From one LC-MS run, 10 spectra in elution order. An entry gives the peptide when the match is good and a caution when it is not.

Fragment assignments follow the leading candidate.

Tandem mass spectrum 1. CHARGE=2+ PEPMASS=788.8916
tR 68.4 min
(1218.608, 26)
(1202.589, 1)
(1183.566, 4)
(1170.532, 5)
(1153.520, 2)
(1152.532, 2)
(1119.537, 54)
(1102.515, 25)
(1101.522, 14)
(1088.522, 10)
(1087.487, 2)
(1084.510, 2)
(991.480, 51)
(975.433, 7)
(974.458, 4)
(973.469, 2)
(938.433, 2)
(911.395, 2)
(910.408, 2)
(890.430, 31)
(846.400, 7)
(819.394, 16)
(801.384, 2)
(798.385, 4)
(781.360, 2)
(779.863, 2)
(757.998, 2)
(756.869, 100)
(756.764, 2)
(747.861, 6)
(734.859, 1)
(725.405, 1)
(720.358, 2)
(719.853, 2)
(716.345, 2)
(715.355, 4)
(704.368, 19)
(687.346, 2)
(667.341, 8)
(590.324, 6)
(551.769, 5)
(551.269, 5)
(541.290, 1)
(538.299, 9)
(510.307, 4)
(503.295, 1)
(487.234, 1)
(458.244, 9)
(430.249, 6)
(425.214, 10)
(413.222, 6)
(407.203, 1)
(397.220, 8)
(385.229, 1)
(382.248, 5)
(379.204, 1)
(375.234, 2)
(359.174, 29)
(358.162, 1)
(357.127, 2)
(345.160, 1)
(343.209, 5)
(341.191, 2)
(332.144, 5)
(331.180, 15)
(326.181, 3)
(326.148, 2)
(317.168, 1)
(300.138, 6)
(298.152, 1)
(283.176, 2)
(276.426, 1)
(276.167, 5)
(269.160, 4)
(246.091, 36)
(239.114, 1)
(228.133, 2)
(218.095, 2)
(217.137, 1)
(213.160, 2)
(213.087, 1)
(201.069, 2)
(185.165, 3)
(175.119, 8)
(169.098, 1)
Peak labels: no assignments
First choice: no peptide assigned

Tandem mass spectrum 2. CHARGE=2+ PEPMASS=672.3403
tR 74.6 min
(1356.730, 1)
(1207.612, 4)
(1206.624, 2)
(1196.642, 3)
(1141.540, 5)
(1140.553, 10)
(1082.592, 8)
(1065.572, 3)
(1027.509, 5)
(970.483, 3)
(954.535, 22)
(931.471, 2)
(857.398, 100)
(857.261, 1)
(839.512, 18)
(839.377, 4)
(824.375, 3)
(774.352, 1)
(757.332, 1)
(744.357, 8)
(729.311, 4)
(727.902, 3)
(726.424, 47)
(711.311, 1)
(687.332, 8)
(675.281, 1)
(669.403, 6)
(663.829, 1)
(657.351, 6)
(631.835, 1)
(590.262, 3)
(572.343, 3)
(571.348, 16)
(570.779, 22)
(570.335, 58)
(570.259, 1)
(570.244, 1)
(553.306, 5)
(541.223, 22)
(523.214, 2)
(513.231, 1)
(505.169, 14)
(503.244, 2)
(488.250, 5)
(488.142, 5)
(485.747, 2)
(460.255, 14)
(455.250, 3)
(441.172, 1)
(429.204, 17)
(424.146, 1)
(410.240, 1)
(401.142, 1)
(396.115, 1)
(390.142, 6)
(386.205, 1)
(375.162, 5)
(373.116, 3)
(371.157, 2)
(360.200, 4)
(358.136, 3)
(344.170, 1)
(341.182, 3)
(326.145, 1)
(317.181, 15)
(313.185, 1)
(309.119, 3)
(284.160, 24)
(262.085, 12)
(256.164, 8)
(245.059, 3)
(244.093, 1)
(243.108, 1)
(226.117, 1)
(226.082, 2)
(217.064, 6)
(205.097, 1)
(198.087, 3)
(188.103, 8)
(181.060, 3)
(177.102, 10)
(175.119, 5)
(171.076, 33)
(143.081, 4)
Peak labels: y1+ +R at 175.12, y3+ +GQ at 360.20, y5+ +PL at 570.34, y6+ +V at 669.40, y7+ +G at 726.42, y8+ +I at 839.51, y9+ +D at 954.54, y10+ +Q at 1082.59, y11+ +N at 1196.64, b2+ +M[Oxidation]N at 262.09, b3+ +Q at 390.14, b4+ +D at 505.17, b6+ +IG at 675.28, y5-NH3+ at 553.31, y10-NH3+ at 1065.57, b2-CH4SO+ at 198.09, b2-NH3+ at 245.06, b3-CH4SO+ at 326.15, b3-NH3+ at 373.12, b4-CH4SO+ at 441.17, b4-NH3+ at 488.14, precursor-NH3++ at 663.83, int. NQD at 358.14
First choice: M[Oxidation]NQDIGVPLGQR (almost certain, 99%)
PTMs: oxidation on M1; Explained intensity: 35%; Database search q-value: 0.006; Termini: one end was not made by the enzyme; Order taken from the database: P8-L9, G10-Q11

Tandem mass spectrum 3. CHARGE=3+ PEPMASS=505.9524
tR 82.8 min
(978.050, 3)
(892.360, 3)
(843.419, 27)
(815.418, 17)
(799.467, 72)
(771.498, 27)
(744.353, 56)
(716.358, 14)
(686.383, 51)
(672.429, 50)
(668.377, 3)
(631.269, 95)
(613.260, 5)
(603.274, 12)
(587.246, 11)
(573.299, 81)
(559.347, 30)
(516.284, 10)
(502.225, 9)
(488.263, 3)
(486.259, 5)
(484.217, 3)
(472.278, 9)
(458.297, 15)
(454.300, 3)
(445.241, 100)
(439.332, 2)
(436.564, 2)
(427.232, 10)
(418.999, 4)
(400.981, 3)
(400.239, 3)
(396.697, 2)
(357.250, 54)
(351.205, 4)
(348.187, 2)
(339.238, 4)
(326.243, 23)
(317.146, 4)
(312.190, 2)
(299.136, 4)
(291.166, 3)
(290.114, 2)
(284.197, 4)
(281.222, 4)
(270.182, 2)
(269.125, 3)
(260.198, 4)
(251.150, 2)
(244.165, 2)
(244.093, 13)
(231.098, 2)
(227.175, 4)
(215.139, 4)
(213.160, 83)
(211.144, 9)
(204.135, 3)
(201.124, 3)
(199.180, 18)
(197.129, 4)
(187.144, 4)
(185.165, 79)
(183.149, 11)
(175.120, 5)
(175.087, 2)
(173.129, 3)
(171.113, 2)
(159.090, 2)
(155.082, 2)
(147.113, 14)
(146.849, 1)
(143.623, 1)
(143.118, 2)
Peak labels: y1+ +K at 147.11, y2+ +G at 204.14, y3+ +S at 291.17, y4+ +G at 348.19, y5+ +P at 445.24, y7+ +GA at 573.30, y8+ +L at 686.38, y9+ +L at 799.47, y9++ at 400.24, b6+ at 716.36, y5-H2O+ at 427.23, y8-H2O+ at 668.38, int. LLG at 284.20, int. PGSG at 299.14, int. IVL at 326.24, int. DEKI at 486.26
First choice: MDEKIVLLGAPGSGK via the M+1 peak (highly likely, 90%)
PTMs: none; Explained intensity: 35%; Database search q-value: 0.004; Order taken from the database: M1-V6, G9-A10

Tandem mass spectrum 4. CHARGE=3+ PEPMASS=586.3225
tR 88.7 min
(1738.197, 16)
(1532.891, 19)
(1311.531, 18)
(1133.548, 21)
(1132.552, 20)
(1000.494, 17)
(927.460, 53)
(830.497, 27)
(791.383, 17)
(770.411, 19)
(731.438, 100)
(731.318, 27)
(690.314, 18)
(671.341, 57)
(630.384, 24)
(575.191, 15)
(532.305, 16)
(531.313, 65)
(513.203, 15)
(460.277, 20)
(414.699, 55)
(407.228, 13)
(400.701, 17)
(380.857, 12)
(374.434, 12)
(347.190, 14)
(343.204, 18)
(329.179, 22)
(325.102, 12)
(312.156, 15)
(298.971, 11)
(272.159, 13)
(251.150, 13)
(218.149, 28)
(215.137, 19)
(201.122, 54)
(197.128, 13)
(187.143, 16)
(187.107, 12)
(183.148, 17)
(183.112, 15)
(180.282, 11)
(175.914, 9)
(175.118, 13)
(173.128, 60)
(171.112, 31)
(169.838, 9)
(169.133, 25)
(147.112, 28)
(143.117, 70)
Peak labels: y1+ +K at 147.11, y2+ +A at 218.15, y3+ +E at 347.19, y4+ +L at 460.28, y5+ +A at 531.31, y6+ +V at 630.38, y7+ +T at 731.44, y8+ +V at 830.50, b2+ +IS at 201.12, b7++ at 414.70, b8+ +V at 927.46, b14++ at 770.41, y3-H2O+ at 329.18, b2-H2O+ at 183.11, a2+ at 173.13, int. VA-CO at 143.12, int. PV-CO at 169.13, int. VA at 171.11, int. PV at 197.13, int. TVA at 272.16
First choice: ISHYTEPVVTVALEAK (almost certain, 99%)
PTMs: none; Explained intensity: 59%; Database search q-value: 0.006; Order taken from the database: I1-S2, H3-P7

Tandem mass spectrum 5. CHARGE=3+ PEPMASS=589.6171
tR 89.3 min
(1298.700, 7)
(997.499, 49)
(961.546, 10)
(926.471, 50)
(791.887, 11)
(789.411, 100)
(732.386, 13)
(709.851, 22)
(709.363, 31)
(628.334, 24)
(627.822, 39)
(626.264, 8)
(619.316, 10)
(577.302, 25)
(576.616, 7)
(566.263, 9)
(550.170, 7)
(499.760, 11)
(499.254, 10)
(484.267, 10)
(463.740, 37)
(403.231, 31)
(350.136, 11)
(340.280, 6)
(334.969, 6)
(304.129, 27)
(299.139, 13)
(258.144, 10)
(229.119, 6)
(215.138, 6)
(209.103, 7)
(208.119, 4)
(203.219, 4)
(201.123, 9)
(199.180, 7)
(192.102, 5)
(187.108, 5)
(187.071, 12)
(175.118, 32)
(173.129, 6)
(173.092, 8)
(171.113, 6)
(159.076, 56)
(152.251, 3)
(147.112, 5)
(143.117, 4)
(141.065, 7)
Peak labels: no assignments
First choice: no reliable match

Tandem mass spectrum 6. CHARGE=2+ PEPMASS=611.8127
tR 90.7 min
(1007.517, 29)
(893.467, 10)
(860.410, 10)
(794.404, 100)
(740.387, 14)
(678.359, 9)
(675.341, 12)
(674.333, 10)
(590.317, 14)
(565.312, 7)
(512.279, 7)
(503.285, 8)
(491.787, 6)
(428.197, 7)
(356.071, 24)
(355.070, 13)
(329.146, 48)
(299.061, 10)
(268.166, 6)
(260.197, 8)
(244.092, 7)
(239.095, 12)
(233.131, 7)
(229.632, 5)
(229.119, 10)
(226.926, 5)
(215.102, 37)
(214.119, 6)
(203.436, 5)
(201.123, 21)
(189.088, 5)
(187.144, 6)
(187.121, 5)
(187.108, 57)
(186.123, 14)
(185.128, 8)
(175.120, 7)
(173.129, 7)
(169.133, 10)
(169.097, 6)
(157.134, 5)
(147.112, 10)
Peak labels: y1+ +K at 147.11, y2+ +I at 260.20, y5+ +GGE at 503.29, y6+ +S at 590.32, y8+ +GF at 794.40, y9+ +V at 893.47, y10+ +N at 1007.52, b2+ +DV at 215.10, b3+ +N at 329.15, a2+ at 187.11, int. VN-CO at 186.12, int. VN at 214.12, int. GGE at 244.09
First choice: DVNVGFSGGEIK via the M+1 peak (almost certain, 99%)
PTMs: none; Explained intensity: 58%; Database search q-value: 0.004; Order taken from the database: D1-V2, G5-F6, G8-E10

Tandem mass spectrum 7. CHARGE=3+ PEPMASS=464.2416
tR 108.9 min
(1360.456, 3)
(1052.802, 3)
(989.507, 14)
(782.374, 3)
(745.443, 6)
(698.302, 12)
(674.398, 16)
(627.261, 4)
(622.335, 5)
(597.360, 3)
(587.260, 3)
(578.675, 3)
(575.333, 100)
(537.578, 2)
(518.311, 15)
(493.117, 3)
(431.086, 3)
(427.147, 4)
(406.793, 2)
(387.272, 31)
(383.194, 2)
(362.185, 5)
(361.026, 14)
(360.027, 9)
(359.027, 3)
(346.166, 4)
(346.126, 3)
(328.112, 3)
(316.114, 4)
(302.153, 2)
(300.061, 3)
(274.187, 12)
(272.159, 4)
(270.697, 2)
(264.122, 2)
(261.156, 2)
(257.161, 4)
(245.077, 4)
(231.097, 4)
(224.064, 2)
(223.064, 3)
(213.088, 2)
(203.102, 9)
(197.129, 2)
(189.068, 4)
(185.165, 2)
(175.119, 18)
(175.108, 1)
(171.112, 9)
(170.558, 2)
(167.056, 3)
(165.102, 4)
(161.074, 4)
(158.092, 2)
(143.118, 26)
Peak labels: y1+ +R at 175.12, y2+ +V at 274.19, y3+ +I at 387.27, y4+ +M at 518.31, y5+ +G at 575.33, y6+ +V at 674.40, y7+ +A at 745.44, y9+ +DE at 989.51, b2+ +GL at 171.11, b3+ +T at 272.16, y1-NH3+ at 158.09, y2-NH3+ at 257.16, b4-H2O+ at 383.19, b6-H2O+ at 627.26, b7-H2O+ at 698.30, a2+ at 143.12, int. GM-CO at 161.07, int. GM at 189.07, int. TE-CO at 203.10, int. TE-H2O at 213.09, int. TE at 231.10, int. ED at 245.08, int. GMI at 302.15, int. DEA at 316.11, int. TED-H2O at 328.11, int. TED at 346.13
First choice: GLTEDEAVGMIVR via the M+1 peak (almost certain, 99%)
PTMs: none; Explained intensity: 76%; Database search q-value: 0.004; Order taken from the database: G1-L2, D5-E6

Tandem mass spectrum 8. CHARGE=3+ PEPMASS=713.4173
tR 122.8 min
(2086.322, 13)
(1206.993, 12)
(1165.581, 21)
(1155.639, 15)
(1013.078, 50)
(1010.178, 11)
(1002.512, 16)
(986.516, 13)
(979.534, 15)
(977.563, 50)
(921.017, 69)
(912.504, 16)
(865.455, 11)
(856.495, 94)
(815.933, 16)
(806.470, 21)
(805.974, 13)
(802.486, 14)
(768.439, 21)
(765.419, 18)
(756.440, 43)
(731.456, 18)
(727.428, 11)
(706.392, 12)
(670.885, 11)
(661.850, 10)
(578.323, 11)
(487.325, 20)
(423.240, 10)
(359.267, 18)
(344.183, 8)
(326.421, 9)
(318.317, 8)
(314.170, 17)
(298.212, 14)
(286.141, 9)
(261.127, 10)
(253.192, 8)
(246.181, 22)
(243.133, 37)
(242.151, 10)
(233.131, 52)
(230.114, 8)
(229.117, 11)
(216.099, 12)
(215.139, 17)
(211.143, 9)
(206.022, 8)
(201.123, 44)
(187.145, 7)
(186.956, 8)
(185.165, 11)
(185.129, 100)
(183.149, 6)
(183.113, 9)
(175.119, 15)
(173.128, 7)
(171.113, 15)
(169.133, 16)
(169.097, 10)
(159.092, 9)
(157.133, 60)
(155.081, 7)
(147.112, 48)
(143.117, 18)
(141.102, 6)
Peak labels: y1+ +K at 147.11, y2+ +V at 246.18, y3+ +L at 359.27, y5+ +GA at 487.33, y7+ +ML at 731.46, y8+ +A at 802.49, y16++ at 805.97, y17++ +T at 856.50, y18++ +E at 921.02, y19++ +L at 977.56, y20++ +A at 1013.08, b2+ +IA at 185.13, b3+ +L at 298.21, y18-NH3++ at 912.50, a2+ at 157.13, int. IG-CO at 143.12, int. IG at 171.11, int. PL-CO at 183.15, int. TI-CO at 187.15, int. PL at 211.14, int. TI at 215.14, int. NT at 216.10, int. LGA at 242.15, int. LE at 243.13, int. ALE at 314.17, int. LET at 344.18, y16++ 13C at 806.47
First choice: IALETIGK[Methyl]PLANTAMLGALVK (more likely than not, 75%) / something else (less likely, 25%)

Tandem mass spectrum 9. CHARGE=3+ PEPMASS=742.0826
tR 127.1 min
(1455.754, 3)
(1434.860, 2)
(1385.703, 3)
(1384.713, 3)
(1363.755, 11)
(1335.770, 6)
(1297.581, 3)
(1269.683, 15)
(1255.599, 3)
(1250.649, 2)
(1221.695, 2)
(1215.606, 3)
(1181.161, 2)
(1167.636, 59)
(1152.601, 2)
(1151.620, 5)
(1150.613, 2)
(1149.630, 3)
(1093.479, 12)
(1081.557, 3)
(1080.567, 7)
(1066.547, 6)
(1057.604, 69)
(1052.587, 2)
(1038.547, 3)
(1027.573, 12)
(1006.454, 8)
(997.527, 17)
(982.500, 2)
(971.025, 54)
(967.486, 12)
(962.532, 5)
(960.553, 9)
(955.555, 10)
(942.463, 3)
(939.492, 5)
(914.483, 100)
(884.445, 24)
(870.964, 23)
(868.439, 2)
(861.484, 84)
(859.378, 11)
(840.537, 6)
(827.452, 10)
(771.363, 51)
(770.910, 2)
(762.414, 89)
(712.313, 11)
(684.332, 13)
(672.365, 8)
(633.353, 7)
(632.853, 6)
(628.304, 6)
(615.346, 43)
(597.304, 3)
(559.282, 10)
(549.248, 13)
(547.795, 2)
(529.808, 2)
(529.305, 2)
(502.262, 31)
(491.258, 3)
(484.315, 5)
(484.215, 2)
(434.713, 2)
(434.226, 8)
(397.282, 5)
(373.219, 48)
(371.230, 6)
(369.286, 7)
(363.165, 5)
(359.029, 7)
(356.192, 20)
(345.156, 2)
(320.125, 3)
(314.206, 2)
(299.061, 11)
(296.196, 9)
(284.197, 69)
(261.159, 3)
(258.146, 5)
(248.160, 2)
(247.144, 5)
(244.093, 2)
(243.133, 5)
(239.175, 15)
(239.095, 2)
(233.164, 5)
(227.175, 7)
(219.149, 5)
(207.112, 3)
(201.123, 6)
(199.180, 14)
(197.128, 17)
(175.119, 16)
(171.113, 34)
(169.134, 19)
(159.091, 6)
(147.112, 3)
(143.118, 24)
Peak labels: no assignments
First choice: no peptide assigned

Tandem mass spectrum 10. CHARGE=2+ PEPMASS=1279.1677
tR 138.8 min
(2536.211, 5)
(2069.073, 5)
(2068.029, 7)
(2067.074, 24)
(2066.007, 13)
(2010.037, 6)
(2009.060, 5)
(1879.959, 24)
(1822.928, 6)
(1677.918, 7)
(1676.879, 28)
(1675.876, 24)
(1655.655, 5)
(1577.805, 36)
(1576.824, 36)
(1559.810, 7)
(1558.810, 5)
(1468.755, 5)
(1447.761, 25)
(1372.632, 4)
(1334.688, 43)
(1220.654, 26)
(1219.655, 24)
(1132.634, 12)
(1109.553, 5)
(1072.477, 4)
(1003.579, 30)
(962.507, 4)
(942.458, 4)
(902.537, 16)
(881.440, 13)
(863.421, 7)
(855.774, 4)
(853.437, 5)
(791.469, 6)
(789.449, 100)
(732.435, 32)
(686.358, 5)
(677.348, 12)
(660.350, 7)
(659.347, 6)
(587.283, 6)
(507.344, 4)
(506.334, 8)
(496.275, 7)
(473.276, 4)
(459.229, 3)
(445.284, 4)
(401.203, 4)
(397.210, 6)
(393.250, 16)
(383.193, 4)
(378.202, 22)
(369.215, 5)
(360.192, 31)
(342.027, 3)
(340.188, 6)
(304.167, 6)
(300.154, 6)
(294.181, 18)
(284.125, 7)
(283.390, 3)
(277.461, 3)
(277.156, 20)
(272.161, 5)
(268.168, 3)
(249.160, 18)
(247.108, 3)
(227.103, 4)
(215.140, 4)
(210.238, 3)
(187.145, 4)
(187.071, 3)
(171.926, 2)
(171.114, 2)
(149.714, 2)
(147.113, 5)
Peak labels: y1+ +K at 147.11, y2+ +F at 294.18, y3+ +V at 393.25, y4+ +I at 506.33, y6+ +PE at 732.44, y7+ +G at 789.45, y15+ at 1675.88, y17+ +GF at 1879.96, b2+ +LY at 277.16, b3+ +T at 378.20, b6+ +LGE at 677.35, b8+ +GF at 881.44, b3-H2O+ at 360.19, b4-H2O+ at 473.28, b6-H2O+ at 659.35, b8-H2O+ at 863.42, a2+ at 249.16, int. LG at 171.11, int. GE at 187.07, int. TL-CO at 187.15, int. TL at 215.14, int. PE at 227.10, int. TLG at 272.16, int. GPE at 284.13, int. LGE at 300.15, int. PEI at 340.19, int. VGPE at 383.19, int. GPEI at 397.21, int. TLGE at 401.20, b6-H2O+ 13C at 660.35, y15+ 13C at 1676.88
First choice: LYTLGEGFIEIDSETVGPEIVFK via the M+1 peak (almost certain, 99%)
PTMs: none; Explained intensity: 50%; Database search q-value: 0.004; Order taken from the database: L1-Y2, L4-E6, G7-F8, I9-V16, P18-E19

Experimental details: Experimental condition: organism: Methanomassiliicoccus luminyensis; strain: DSM 25720; material: cells; extract: whole cell extract; time: 10 days growth. Protease used: trypsin. Instrument used: Q Exactive. Fragmentation used: HCD.